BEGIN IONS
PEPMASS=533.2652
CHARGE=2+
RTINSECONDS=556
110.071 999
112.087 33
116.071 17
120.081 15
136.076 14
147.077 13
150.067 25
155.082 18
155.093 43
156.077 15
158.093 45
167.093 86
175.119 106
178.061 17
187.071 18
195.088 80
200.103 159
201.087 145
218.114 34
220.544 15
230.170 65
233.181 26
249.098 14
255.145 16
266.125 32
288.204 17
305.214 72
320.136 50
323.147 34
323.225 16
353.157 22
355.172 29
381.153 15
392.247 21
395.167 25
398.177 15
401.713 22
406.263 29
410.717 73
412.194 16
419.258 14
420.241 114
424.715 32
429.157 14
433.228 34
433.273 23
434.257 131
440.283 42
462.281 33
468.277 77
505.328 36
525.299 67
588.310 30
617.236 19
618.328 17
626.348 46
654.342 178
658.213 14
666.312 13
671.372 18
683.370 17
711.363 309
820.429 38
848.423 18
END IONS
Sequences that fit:
- [TMTpro]-YGEGHQA [90%]
Elemental formula: C40[13C]7H69N11[15N]2O15 | Mass error: -5.0 ppm | Precursor neutral mass: 1064.516 Da | Termini: one end was not made by the enzyme
Peak labels:
218.114 → y2
355.172 → y3
412.194 → y4
468.277 → b1
525.299 → b2
654.342 → b3
711.363 → b4
848.423 → b5
424.715 → b5++
200.103 → y2-H2O
201.087 → y2-NH3
395.167 → y4-NH3
440.283 → a1
626.348 → a3
683.370 → a4
820.429 → a5
167.093 → internal-GH-CO
187.071 → internal-GE
195.088 → internal-GH
266.125 → internal-HQ
323.147 → internal-GHQ
381.153 → internal-GEGH
110.071 → immonium H
136.076 → immonium Y
305.214 → intact tag

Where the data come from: Organism of origin: Homo sapiens. Sample details: strain: LNCaP; material: nuclear lysate. The protease used was trypsin. Setup: Orbitrap Exploris 480, HCD.